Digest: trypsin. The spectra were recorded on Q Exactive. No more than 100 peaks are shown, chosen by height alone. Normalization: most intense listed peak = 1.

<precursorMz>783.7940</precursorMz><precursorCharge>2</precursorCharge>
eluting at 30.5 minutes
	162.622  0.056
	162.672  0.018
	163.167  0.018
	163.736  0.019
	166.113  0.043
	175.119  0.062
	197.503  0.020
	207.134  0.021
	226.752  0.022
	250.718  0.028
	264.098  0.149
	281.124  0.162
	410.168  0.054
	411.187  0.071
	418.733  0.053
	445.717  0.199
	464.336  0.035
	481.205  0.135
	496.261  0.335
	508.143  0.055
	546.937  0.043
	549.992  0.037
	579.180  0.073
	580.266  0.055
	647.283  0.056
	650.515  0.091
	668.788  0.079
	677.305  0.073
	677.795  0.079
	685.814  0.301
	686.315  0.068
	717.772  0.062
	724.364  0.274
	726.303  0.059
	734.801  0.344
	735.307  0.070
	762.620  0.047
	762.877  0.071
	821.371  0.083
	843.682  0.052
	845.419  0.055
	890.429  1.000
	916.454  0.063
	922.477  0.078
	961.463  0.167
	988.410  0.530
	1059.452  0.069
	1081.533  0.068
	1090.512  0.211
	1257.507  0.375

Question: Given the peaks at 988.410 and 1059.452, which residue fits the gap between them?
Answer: Here the gap is 71.042, a match for alanine (A) with its residue mass of 71.037.

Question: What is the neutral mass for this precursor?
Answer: Using (m/z − 1.00728) × 2, the mass is 1565.573 Da.

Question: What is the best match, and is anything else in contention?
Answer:
- NPS[+79.9663]EAPS[+79.9663]PMPSHR, almost certain, 99%

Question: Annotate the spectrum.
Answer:
175.12,y1
281.12,b3-H3PO4
410.17,b4-H3PO4
445.72,y8-H3PO4++
481.21,b5-H3PO4
496.26,y4
508.14,b4
579.18,b5
677.80,y12-H3PO4++
717.77,y12-H2O++
724.36,y6
734.80,prec-H3PO4++
735.31,prec-H3PO4++ isotope
890.43,y8-H3PO4
961.46,y9-H3PO4
988.41,y8
1059.45,y9
1090.51,y10-H3PO4
1257.51,y11-H3PO4